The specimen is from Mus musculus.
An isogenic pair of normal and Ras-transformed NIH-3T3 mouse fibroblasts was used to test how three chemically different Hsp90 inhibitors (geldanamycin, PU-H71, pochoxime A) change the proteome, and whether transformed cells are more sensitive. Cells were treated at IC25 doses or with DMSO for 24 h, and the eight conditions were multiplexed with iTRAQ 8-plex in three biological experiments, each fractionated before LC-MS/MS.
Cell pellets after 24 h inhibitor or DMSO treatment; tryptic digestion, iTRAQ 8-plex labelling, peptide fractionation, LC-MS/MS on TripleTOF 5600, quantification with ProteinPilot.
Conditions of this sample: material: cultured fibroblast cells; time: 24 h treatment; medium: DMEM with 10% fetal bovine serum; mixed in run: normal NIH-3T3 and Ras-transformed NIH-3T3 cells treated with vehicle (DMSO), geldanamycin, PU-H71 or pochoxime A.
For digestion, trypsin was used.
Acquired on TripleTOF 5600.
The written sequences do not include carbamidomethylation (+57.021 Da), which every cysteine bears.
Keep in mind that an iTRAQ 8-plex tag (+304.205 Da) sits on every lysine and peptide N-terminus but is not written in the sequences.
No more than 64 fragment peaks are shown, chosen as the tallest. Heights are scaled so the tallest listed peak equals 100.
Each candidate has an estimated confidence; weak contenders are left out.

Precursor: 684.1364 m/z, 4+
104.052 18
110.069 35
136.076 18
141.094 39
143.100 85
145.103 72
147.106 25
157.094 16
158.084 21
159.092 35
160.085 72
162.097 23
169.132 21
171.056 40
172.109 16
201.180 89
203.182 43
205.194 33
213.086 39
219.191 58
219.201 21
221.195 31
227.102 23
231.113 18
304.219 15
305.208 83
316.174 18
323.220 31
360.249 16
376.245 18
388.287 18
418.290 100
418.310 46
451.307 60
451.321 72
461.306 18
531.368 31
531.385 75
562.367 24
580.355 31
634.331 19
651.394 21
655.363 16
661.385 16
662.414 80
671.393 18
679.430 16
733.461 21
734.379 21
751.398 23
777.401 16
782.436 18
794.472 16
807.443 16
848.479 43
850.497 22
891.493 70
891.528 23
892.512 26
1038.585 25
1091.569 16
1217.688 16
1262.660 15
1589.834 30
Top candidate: ILMADADGATKFPDVEK
Match probability: 0.99
Other candidates: n/a
Error: -0.8 ppm
Matched intensity: 27%
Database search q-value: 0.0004
Taxon: Mus musculus
Measured neutral mass: 2732.516 Da
Peak identities:
b1: 418.290
b3: 662.414
b2: 531.385
y1: 451.321
y5: 891.493
b5: 848.479
y2: 580.355
y6: 1038.585
y10++: 850.497
b4: 733.461
imm M: 104.052
b8: 1091.569
y3: 679.430